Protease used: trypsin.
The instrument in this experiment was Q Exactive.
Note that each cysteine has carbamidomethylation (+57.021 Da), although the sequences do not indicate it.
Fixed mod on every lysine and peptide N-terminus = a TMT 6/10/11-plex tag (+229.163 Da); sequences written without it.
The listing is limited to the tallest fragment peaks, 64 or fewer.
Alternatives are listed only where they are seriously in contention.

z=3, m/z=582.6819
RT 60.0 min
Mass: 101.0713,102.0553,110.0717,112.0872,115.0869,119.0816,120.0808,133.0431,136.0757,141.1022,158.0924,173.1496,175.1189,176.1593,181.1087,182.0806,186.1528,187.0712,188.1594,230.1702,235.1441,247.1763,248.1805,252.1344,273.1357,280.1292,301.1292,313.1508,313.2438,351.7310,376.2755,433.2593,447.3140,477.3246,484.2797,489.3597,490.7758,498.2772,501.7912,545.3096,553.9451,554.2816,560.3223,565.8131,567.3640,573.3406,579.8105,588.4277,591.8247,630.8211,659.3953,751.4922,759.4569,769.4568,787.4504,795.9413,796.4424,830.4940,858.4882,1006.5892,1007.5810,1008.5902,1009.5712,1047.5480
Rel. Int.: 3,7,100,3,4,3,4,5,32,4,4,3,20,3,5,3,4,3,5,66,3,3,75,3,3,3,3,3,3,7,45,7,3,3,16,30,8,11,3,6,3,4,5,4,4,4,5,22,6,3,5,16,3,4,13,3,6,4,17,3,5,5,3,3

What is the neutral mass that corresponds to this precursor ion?
A neutral mass of 1745.024 Da follows from (m/z − 1.00728) × 3.

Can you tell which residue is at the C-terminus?
Lysine, K.

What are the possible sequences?
TQTVQAHYVLK
Confidence: confident, 99%

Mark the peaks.
- imm. Q, 101.0713
- imm. H, 110.0717
- imm. Y, 136.0757
- intact tag, 230.1702
- internal HY-CO, 273.1357
- internal HY, 301.1292
- y1, 376.2755
- y2, 489.3597
- b7(2+), 498.2772
- b3, 560.3223
- b8(2+), 579.8105
- y3, 588.4277
- b4, 659.3953
- y4, 751.4922
- a5, 759.4569
- b5, 787.4504
- a6, 830.4940
- b6, 858.4882

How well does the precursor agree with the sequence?
Compared with the calculated m/z (582.6820), the error amounts to -0.2 ppm.

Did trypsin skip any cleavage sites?
There are none.